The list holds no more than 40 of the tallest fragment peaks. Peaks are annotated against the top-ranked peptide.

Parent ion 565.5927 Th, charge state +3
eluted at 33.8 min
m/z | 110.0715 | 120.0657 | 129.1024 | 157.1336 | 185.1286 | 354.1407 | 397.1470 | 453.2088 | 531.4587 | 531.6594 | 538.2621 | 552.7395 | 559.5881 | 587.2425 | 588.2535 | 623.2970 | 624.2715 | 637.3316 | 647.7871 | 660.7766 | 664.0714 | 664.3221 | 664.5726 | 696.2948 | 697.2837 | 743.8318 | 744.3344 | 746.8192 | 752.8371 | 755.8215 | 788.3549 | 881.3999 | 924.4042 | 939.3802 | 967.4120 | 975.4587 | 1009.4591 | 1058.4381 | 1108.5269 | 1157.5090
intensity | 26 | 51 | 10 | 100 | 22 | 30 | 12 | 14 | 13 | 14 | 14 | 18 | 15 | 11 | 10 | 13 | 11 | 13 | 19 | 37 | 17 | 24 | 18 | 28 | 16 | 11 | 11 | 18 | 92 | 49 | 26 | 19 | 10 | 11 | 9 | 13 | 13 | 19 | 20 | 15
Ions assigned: {"immonium H": 110.0715, "y1": 120.0657, "a2": 157.1336, "b2": 185.1286, "internal SEH": 354.1407, "internal HSGD": 397.1470, "internal SEHV": 453.2088, "b5": 538.2621, "parent-H2O+++": 559.5881, "y6": 587.2425, "b12++": 623.2970, "b6": 637.3316, "y13++": 647.7871, "b15-H2O++": 743.8318, "b15-H2O++ isotope": 744.3344, "y15-H2O++": 746.8192, "b15++": 752.8371, "y15++": 755.8215, "b16++": 788.3549, "b8": 881.3999, "b10": 1009.4591, "y11": 1058.4381, "b11": 1108.5269, "y12": 1157.5090}
ID: AISEHVEDAGVHSGDAT
Estimated confidence: 99%
Modifications: none
Formula: C69H107N21O29
Share of listed intensity explained: 71%
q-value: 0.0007
Species: Homo sapiens
Measured neutral mass: 1693.756 Da
Residues whose order the peaks leave open: A1-I2, S3-E4, E7-D8, A9-G10, S13-D15

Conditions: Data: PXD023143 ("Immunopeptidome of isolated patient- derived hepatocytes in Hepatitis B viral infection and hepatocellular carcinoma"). Sample: Homo sapiens. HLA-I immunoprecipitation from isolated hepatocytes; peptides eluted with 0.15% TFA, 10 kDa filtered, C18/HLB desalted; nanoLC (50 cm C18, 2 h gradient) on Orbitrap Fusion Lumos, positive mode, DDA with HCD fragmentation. Data were acquired on peptides that had not been treated with a protease. How were the spectra acquired? On Orbitrap Fusion Lumos, using HCD.